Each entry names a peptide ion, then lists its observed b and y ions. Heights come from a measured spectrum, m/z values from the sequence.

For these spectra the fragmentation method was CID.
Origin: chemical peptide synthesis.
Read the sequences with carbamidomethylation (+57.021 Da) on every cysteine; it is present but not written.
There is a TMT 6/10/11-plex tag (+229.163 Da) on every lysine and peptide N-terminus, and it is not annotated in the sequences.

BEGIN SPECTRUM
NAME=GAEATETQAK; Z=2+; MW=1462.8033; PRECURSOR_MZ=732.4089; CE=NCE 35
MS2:
* m/z 487.271 (I 100) = b3
* m/z 977.547 (I 97) = y7
* m/z 676.419 (I 94) = y4
* m/z 788.399 (I 69) = b6
* m/z 376.276 (I 63) = y1
* m/z 906.509 (I 61) = y6
* m/z 1088.542 (I 60) = b9
* m/z 558.308 (I 58) = b4
* m/z 447.313 (I 50) = y2
* m/z 805.462 (I 45) = y5
* m/z 1106.589 (I 45) = y8
* m/z 1017.505 (I 39) = b8
* m/z 659.356 (I 38) = b5
* m/z 358.229 (I 28) = b2
* m/z 889.446 (I 27) = b7
* m/z 1177.626 (I 26) = y9
* m/z 575.371 (I 24) = y3
* m/z 287.192 (I 19) = b1
* m/z 403.234 (I 8) = y5^2
* m/z 553.798 (I 4) = y8^2
* m/z 489.277 (I 3) = y7^2
* m/z 589.317 (I 2) = y9^2
END SPECTRUM

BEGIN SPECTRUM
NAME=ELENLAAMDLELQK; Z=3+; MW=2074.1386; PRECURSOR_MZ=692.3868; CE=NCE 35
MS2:
* m/z 504.334 (I 100) = y2
* m/z 376.276 (I 98) = y1
* m/z 617.418 (I 48) = y3
* m/z 746.461 (I 24) = y4
* m/z 970.541 (I 24) = b7
* m/z 1101.581 (I 20) = b8
* m/z 899.504 (I 19) = b6
* m/z 1216.608 (I 13) = b9
* m/z 680.889 (I 12) = y10^2
* m/z 487.790 (I 10) = y6^2
* m/z 828.466 (I 10) = b5
* m/z 715.382 (I 7) = b4
* m/z 472.297 (I 5) = b2
* m/z 553.310 (I 5) = y7^2
* m/z 802.432 (I 5) = y12^2
* m/z 859.545 (I 5) = y5
* m/z 974.572 (I 5) = y6
* m/z 359.213 (I 4) = b1
* m/z 588.828 (I 4) = y8^2
* m/z 1329.692 (I 4) = b10
* m/z 430.276 (I 3) = y5^2
* m/z 624.347 (I 3) = y9^2
* m/z 858.974 (I 3) = y13^2
* m/z 1458.735 (I 3) = b11
* m/z 309.213 (I 2) = y3^2
* m/z 737.910 (I 1) = y11^2
* m/z 1105.612 (I 1) = y7
END SPECTRUM

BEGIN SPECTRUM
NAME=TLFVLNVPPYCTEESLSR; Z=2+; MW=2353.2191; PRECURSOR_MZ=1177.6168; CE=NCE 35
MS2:
* m/z 1338.599 (I 100) = y11
* m/z 1016.634 (I 62) = b7
* m/z 917.566 (I 34) = b6
* m/z 690.439 (I 15) = b4
* m/z 1551.711 (I 15) = y13
* m/z 591.310 (I 14) = y5
* m/z 803.523 (I 14) = b5
* m/z 1664.795 (I 14) = y14
* m/z 1437.668 (I 9) = y12
* m/z 444.302 (I 5) = b2
* m/z 1763.924 (I 5) = b13
* m/z 1144.494 (I 4) = y9
* m/z 1241.547 (I 4) = y10
* m/z 1910.932 (I 3) = y16
* m/z 462.267 (I 2) = y4
* m/z 981.431 (I 2) = y8
* m/z 1113.687 (I 2) = b8
* m/z 821.400 (I 1) = y7
* m/z 1892.967 (I 1) = b14
END SPECTRUM

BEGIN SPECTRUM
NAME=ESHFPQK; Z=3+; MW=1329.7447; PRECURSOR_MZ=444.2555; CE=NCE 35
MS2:
* m/z 301.197 (I 100) = y3^2
* m/z 601.387 (I 54) = y3
* m/z 583.304 (I 46) = b3
* m/z 730.372 (I 46) = b4
* m/z 376.276 (I 24) = y1
* m/z 365.690 (I 23) = b4^2
* m/z 292.156 (I 22) = b3^2
* m/z 374.731 (I 20) = y4^2
* m/z 504.334 (I 17) = y2
* m/z 359.213 (I 7) = b1
* m/z 414.216 (I 4) = b5^2
* m/z 486.777 (I 4) = y6^2
* m/z 478.245 (I 3) = b6^2
* m/z 252.671 (I 1) = y2^2
* m/z 748.456 (I 1) = y4
END SPECTRUM

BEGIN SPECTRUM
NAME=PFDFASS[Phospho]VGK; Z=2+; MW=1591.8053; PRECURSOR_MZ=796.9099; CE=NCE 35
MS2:
* m/z 699.364 (I 100) = y4
* m/z 589.318 (I 98) = b3
* m/z 1004.502 (I 37) = y7
* m/z 532.366 (I 35) = y3
* m/z 376.276 (I 23) = y1
* m/z 433.297 (I 19) = y2
* m/z 736.387 (I 13) = b4
* m/z 807.424 (I 12) = b5
* m/z 474.291 (I 9) = b2
* m/z 894.456 (I 8) = b6
* m/z 1217.544 (I 8) = b9
* m/z 786.396 (I 7) = y5
* m/z 857.433 (I 6) = y6
* m/z 1119.528 (I 6) = y8
* m/z 1266.597 (I 5) = y9
* m/z 1061.454 (I 3) = b7
* m/z 1160.523 (I 2) = b8
END SPECTRUM

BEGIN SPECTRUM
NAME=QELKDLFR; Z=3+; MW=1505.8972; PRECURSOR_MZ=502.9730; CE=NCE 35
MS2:
* m/z 536.824 (I 100) = b5^2
* m/z 435.271 (I 35) = y3
* m/z 666.900 (I 20) = b7^2
* m/z 593.366 (I 17) = b6^2
* m/z 487.271 (I 6) = b2
* m/z 479.310 (I 5) = b4^2
* m/z 510.824 (I 5) = y6^2
* m/z 175.119 (I 4) = y1
* m/z 575.345 (I 4) = y7^2
* m/z 358.229 (I 2) = b1
* m/z 550.298 (I 1) = y4
END SPECTRUM

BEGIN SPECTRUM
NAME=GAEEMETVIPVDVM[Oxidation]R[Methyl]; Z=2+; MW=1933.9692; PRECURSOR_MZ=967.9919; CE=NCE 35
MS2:
* m/z 1189.597 (I 100) = b9
* m/z 1076.513 (I 43) = b8
* m/z 746.387 (I 34) = y6
* m/z 1500.745 (I 32) = b12
* m/z 876.397 (I 28) = b6
* m/z 616.314 (I 21) = b4
* m/z 747.354 (I 19) = b5
* m/z 859.471 (I 17) = y7
* m/z 435.238 (I 16) = y3
* m/z 958.539 (I 16) = y8
* m/z 1059.587 (I 15) = y9
* m/z 487.271 (I 12) = b3
* m/z 977.445 (I 12) = b7
* m/z 1188.629 (I 10) = y10
* m/z 1319.670 (I 9) = y11
* m/z 1385.718 (I 8) = b11
* m/z 1448.712 (I 5) = y12
* m/z 1746.849 (I 4) = b14
* m/z 358.229 (I 3) = b2
* m/z 1577.755 (I 3) = y13
* m/z 1599.814 (I 3) = b13
* m/z 287.192 (I 1) = b1
* m/z 550.265 (I 1) = y4
* m/z 724.860 (I 1) = y12^2
* m/z 1286.650 (I 1) = b10
END SPECTRUM